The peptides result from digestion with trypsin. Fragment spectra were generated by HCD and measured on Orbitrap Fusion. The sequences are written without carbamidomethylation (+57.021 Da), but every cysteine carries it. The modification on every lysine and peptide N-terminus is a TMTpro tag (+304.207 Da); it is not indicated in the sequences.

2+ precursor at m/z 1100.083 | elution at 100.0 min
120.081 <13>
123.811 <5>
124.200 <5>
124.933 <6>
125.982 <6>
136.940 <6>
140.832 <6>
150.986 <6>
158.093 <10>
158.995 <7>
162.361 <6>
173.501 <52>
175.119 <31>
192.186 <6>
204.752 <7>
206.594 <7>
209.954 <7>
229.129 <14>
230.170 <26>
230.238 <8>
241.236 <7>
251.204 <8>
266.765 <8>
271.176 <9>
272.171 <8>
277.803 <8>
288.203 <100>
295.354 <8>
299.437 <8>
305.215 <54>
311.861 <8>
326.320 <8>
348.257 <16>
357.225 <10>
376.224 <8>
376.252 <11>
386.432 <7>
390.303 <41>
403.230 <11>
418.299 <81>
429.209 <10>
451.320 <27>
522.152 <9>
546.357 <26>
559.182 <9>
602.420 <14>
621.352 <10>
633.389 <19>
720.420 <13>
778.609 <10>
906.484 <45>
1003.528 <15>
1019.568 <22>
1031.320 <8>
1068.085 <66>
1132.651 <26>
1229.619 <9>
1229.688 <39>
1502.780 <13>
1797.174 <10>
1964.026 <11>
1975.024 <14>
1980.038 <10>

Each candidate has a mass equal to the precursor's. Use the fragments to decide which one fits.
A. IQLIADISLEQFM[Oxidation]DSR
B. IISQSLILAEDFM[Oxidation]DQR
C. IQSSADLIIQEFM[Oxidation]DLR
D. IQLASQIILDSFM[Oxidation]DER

IQSSADLIIQEFM[Oxidation]DLR, labeled C.

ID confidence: high
Identified fragments: 288.203 = y2, 418.299 = b1, 1068.085 = precursor-64^2, 305.215 = whole tag, 906.484 = b6, 390.303 = a1, 1229.688 = y10-64, 175.119 = y1, 546.357 = b2, 1132.651 = b8, 1019.568 = b7, 633.389 = b3, 720.420 = b4, 1502.780 = y13-64, 120.081 = F immonium, 403.230 = y3, 158.093 = y1-17, 271.176 = y2-17